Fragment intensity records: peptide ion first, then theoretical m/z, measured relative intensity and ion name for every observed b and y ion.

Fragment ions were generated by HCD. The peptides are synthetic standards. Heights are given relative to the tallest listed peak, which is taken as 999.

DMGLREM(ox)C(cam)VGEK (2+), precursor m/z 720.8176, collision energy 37
147.113 999 y1
247.075 300 b2
276.155 220 y2
304.096 300 b3
333.177 909 y3
417.180 30 b4
425.183 20 b7^2
432.245 210 y4
505.199 10 b8^2
573.281 190 b5
583.244 10 b10^2
592.276 110 y5
597.784 30 y10^2
663.304 110 y11^2
702.324 150 b6
849.359 170 b7
868.354 20 y7
1009.390 170 b8
1024.455 30 y8
1108.458 60 b9
1165.480 110 b10
1194.561 30 y10
1294.522 70 b11

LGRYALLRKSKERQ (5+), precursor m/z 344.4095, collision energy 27
147.076 98 y1
280.661 59 y4^2
281.161 39 b5^2
303.178 313 y2
324.177 39 y5^2
327.214 20 b3
348.881 59 y8^3
386.575 215 y9^3
386.908 118 b10^3
388.225 78 y6^2
410.254 137 y10^3
432.220 744 y3
464.609 176 y11^3
466.275 157 y7^2
522.817 999 y8^2
560.315 98 y4
561.314 313 b5
579.359 529 y9^2
579.859 255 b10^2
614.878 176 y10^2
647.347 98 y5
674.398 39 b6
696.410 59 y11^2
775.442 59 y6

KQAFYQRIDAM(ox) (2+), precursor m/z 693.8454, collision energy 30
166.053 210 y1
237.090 230 y2
257.161 240 b2
328.198 170 b3
352.117 50 y3
461.748 30 b7^2
475.266 110 b4
575.804 470 b9^2
611.322 200 b10^2
621.302 270 y5
629.798 60 y10^2
638.330 60 b5
749.361 200 y6
912.424 320 y7
922.489 80 b7
1059.493 410 y8
1130.530 999 y9
1150.600 110 b9
1221.637 60 b10
1258.589 380 y10

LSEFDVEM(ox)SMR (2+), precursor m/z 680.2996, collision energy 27
175.119 210 y1
201.123 350 b2
306.159 60 y2
330.166 220 b3
384.673 20 y6^2
393.191 180 y3
442.186 30 y7^2
477.234 70 b4
515.720 160 y8^2
540.227 270 y4
580.242 70 y9^2
592.261 130 b5
623.758 60 y10^2
669.269 869 y5
691.330 50 b6
768.338 500 y6
820.372 60 b7
883.365 999 y7
1030.433 859 y8
1159.476 360 y9
1246.508 320 y10

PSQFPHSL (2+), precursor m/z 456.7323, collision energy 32
110.071 440 imm H
132.102 280 y1
185.092 260 b2
219.134 260 y2
313.151 130 b3
347.669 250 b6^2
356.193 470 y3
391.185 70 b7^2
453.246 999 y4
460.219 150 b4
557.272 180 b5
600.314 280 y5
694.331 100 b6
728.373 60 y6
815.405 549 y7

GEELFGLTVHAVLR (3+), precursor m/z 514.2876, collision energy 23
175.119 10 y1
187.071 330 b2
288.203 10 y2
298.187 10 y5^2
316.114 240 b3
347.722 10 y6^2
398.245 110 y7^2
429.198 110 b4
454.787 60 y8^2
458.309 20 y4
483.298 609 y9^2
556.832 999 y10^2
576.266 40 b5
595.367 70 y5
613.374 420 y11^2
677.896 589 y12^2
694.436 20 y6
795.484 40 y7
965.589 10 y9

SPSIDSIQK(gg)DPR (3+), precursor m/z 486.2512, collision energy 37
175.119 110 y1
185.092 100 b2
272.172 999 y2
500.235 60 b5
587.267 20 b6
629.337 80 y4
700.351 20 b7
757.395 90 y5
870.479 10 y6
957.511 20 y7
1072.538 30 y8

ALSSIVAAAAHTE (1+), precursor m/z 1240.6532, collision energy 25
386.167 559 y3
457.204 290 y4
472.277 120 b5
528.241 470 y5
571.345 120 b6
599.278 440 y6
642.382 150 b7
670.315 420 y7
713.419 280 b8
769.384 200 y8
784.456 490 b9
855.493 430 b10
992.552 999 b11
1093.600 669 b12

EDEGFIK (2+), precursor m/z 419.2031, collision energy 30
147.113 999 y1
245.077 30 b2
260.197 659 y2
354.682 30 y6^2
407.265 140 y3
464.287 739 y4
593.329 340 y5
708.356 170 y6